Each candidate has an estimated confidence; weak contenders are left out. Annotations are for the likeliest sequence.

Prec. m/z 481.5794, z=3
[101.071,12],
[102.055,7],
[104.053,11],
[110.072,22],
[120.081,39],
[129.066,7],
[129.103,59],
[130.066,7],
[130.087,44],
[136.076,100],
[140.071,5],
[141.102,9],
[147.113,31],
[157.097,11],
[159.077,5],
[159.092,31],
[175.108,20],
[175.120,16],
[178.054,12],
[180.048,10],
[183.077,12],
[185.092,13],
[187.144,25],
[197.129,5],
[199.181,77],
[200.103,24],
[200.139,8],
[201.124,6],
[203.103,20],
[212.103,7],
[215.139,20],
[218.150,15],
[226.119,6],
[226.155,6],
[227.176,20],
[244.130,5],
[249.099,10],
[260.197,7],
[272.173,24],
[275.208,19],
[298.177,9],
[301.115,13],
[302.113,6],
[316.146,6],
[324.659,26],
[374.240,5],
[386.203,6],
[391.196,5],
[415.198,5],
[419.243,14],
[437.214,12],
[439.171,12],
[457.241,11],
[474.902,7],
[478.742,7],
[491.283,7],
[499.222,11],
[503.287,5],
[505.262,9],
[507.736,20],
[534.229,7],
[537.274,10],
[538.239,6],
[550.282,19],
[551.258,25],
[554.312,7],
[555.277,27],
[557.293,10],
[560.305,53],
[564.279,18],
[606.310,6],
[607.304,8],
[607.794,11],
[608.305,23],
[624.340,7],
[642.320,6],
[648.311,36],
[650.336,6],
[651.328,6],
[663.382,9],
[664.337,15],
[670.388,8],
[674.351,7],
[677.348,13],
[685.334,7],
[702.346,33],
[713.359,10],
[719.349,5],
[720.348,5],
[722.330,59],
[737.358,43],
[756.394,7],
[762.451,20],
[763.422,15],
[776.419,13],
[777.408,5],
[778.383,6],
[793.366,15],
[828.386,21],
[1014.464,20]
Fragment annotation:
mz,ion
147.113,y1
218.150,y2
505.262,y5
642.320,y6
713.359,y7
828.386,y8
1014.464,y9
507.736,y9++
564.279,y10++
203.103,b2
129.103,y1-H2O
130.087,y1-NH3
200.139,y2-H2O
201.124,y2-NH3
386.203,y4-H2O
244.130,y5-H2O++
499.222,y9-NH3++
555.277,y10-H2O++
185.092,b2-H2O
298.177,b3-H2O
175.108,a2
415.198,int IWD
102.055,immonium E
110.072,immonium H
159.092,immonium W
Shortlist: {"TTIIWDAHTGEAK": "99%"}
Molecular formula: C64H99N17O21
Monoisotopic mass: 1441.7201 Da
Precursor mass error: -2.6 ppm
Intensity explained: 27%
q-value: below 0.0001
Probable co-eluting peptide: RYVMGDAPNFDR (3+, m/z 480.90): y1 175.120, b3 419.243, y3 437.214, b4 550.282, y4 551.258, b5 607.304, y5 648.311, y6 719.349, b6 722.330, b7 793.366

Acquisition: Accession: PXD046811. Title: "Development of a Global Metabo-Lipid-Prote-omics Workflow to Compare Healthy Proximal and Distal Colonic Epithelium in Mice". organism=Mus musculus. Sample details: genotype: wild type; health: healthy. Proteolysis: trypsin. MS/MS on Q Exactive HF-X, fragmentation by HCD.